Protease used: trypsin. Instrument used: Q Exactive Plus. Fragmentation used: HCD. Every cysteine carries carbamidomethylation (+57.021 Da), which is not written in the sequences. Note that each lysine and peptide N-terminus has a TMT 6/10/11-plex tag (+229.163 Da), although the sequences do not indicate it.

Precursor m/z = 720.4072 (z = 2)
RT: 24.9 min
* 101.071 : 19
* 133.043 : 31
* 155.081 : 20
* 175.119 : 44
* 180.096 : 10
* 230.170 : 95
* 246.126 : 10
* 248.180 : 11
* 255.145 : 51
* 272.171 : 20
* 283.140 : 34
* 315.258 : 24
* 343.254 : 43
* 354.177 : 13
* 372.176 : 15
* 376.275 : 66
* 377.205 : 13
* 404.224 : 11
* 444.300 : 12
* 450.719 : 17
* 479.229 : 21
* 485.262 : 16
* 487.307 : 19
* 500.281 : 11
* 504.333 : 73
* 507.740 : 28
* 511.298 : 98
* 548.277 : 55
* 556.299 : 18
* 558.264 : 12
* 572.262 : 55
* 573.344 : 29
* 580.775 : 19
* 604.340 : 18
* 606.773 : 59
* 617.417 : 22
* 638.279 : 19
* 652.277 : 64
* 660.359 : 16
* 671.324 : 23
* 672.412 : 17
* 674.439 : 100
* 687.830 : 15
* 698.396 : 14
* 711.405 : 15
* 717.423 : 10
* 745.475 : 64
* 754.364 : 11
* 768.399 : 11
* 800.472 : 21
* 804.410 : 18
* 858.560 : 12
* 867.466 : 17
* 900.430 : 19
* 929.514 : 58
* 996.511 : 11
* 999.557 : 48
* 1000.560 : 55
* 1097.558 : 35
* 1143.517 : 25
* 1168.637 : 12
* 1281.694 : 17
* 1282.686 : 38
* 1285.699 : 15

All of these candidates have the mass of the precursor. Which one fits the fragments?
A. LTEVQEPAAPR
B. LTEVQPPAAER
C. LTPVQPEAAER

A: LTEVQEPAAPR.

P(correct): 99%
Peak labels: {"175.119": "y1", "272.171": "y2", "511.298": "y5", "768.399": "y7", "867.466": "y8", "996.511": "y9", "1097.558": "y10", "343.254": "b1", "444.300": "b2", "573.344": "b3", "672.412": "b4", "800.472": "b5", "929.514": "b6", "1168.637": "b9", "255.145": "y2-NH3", "315.258": "a1", "711.405": "precursor-H2O^2+", "101.071": "imm. Q", "230.170": "cleaved tag"}
Probable co-eluting peptide: M[Oxidation]PSVSGPGAQPGQITVTQR, charge 3, m/z 719.38; its peaks: y3 404.224, y5 604.340, b4 660.359, y6 717.423, b6 804.410, y9 999.557